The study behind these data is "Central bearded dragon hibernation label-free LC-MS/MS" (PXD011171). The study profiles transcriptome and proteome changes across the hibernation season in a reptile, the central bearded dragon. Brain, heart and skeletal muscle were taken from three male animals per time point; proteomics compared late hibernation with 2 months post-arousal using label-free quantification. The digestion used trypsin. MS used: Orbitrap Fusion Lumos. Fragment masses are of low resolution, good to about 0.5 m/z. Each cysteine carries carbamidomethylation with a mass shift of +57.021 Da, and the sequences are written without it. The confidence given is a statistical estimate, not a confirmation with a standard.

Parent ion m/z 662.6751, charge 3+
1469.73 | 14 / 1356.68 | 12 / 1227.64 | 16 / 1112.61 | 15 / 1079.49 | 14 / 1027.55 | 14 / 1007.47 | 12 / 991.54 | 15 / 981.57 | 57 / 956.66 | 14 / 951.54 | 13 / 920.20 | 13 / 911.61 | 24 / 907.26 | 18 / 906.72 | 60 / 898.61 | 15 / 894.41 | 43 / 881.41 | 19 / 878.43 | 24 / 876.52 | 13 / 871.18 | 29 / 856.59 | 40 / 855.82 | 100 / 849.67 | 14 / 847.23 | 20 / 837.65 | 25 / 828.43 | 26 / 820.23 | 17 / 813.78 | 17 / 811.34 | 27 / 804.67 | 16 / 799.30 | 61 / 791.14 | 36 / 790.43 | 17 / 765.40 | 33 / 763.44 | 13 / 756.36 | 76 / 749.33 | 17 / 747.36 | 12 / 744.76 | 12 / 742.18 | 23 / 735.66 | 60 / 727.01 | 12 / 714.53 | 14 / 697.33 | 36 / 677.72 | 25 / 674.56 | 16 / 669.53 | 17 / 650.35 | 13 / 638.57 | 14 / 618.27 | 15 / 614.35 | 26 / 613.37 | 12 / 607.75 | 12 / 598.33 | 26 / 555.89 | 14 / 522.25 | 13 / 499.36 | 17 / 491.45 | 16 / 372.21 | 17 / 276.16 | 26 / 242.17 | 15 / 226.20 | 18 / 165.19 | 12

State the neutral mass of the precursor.
Result 1985.003 Da; calc: (m/z − 1.00728) × 3.

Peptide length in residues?
16 residues.

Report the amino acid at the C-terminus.
It is arginine (R).

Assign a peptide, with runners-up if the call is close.
1. FQLQLEDMPKPQNIER	0.99

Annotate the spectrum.
b2 = 276.16; b3-NH3 = 372.21; y8^2 = 491.45; b4-H2O = 499.36; b5-NH3 = 613.37; y10^2 = 614.35; y12^2 = 735.66; y6 = 756.36; y13^2 = 799.30; y14^2 = 855.82; b15^2 = 906.72; y15^2 = 920.20; y8 = 981.57; y9 = 1112.61; y10 = 1227.64; y11 = 1356.68; y12 = 1469.73

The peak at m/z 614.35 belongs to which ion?
m/z 614.35 corresponds to y10^2, i.e. the last 10 residues (DMPKPQNIER), charge 2+.

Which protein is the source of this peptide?
Secretogranin-1 (CHGB, A0ABM5GN56), residues 420 to 435.

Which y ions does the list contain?
y6, y8, y9, y10, y11, y12, y13, y14 and y15.